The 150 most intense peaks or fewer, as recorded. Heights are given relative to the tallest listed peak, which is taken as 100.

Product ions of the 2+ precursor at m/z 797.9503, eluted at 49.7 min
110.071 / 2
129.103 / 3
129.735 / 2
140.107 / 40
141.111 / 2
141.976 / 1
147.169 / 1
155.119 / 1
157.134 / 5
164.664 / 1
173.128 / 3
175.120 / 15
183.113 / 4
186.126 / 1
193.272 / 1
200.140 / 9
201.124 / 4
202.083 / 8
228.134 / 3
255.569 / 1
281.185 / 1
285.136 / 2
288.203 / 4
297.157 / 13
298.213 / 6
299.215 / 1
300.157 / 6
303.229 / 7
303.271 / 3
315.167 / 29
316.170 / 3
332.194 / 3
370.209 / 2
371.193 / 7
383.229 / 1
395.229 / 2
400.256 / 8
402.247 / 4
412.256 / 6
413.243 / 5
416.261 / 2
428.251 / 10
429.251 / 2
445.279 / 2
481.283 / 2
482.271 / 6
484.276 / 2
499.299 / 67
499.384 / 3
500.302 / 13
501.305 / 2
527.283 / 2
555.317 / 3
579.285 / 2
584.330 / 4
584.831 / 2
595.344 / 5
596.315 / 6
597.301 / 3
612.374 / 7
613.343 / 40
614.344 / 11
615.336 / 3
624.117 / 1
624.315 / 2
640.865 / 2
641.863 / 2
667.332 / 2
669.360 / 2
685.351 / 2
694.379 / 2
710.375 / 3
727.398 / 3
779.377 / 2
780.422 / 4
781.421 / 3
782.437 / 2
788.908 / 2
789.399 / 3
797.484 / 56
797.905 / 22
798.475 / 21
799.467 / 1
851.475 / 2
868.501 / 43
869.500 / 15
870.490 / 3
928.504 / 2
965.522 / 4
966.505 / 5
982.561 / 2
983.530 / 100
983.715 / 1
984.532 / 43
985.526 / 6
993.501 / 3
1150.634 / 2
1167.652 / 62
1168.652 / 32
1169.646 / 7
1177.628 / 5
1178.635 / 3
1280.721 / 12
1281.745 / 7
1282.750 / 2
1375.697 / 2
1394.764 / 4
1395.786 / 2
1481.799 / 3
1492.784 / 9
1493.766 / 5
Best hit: ISNLK[+56.0262]DAK[+56.0262]NPNLR (prob. 90%)
Protein match: Transcription elongation factor A protein 1 (TCEA1, P23193); Protein positions: 195-207; Residues the ladder does not order: A7-K8
What each peak is: 173.128 a2; 175.120 y1; 183.113 b2-H2O; 200.140 int(NL-CO); 201.124 b2; 202.083 int(SN); 228.134 int(NL); 288.203 y2; 297.157 b3-H2O; 298.213 int(LK[+56.0262]); 299.215 int(LK[+56.0262]) isotope; 300.157 int(K[+56.0262]D); 315.167 b3; 316.170 b3 isotope; 370.209 int(AK[+56.0262]N); 371.193 int(K[+56.0262]DA); 400.256 a4; 402.247 y3; 412.256 int(NLK[+56.0262]); 413.243 int(LK[+56.0262]D); 428.251 b4; 429.251 b4 isotope; 482.271 y4-NH3; 484.276 int(LK[+56.0262]DA); 499.299 y4; 500.302 y4 isotope; 501.305 y4 2nd isotope; 527.283 int(NLK[+56.0262]D); 555.317 int(K[+56.0262]DAK[+56.0262]); 584.330 y9++; 584.831 y9++ isotope; 595.344 b5-NH3; 596.315 y5-NH3; 612.374 b5; 613.343 y5; 614.344 y5 isotope; 640.865 y10++; 710.375 b6-NH3; 727.398 b6; 780.422 b7-H2O; 781.421 b7-H2O isotope; 851.475 y7-NH3; 868.501 y7; 869.500 y7 isotope; 965.522 b8-NH3; 966.505 y8-NH3; 982.561 b8; 983.530 y8; 984.532 y8 isotope; 1150.634 y9-NH3; 1167.652 y9; 1168.652 y9 isotope; 1169.646 y9 2nd isotope; 1280.721 y10; 1394.764 y11; 1481.799 y12

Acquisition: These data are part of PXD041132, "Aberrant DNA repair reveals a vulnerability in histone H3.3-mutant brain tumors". organism=Homo sapiens. Recorded for this sample: strain: U2OS; material: cells (histone gel bands from total extract). Cleaved with trypsin. Fragment spectra were generated by HCD and measured on Q Exactive HF.